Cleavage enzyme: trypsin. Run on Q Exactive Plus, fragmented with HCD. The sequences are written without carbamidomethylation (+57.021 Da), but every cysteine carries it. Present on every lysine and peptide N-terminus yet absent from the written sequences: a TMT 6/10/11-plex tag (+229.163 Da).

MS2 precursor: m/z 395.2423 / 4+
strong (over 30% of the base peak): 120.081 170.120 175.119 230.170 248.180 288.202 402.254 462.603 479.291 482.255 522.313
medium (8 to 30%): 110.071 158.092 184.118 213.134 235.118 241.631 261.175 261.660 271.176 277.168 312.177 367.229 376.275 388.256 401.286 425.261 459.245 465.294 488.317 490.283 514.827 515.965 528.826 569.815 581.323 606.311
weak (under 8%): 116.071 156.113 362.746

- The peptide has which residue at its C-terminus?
  The residue is arginine (R).

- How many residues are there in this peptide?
  10 residues in total.

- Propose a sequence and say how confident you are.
  DTKPGVPHIR
Posterior probability: 0.99

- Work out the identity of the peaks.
  175.119 [y1], 288.202 [y2], 425.261 [y3], 213.134 [y3²⁺], 522.313 [y4], 261.660 [y4²⁺], 402.254 [b3²⁺], 479.291 [b5²⁺], 528.826 [b6²⁺], 158.092 [y1-NH3], 271.176 [y2-NH3], 110.071 [imm. H], 230.170 [tag ion]

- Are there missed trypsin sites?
  Zero.

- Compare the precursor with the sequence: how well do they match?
  Theoretical m/z 395.2437; mass error -3.4 ppm.

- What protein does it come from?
  Coiled-coil domain-containing protein 174 (Ccdc174, Q3U155), residues 354 to 363.

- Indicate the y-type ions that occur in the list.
  y1, y2, y3 and y4.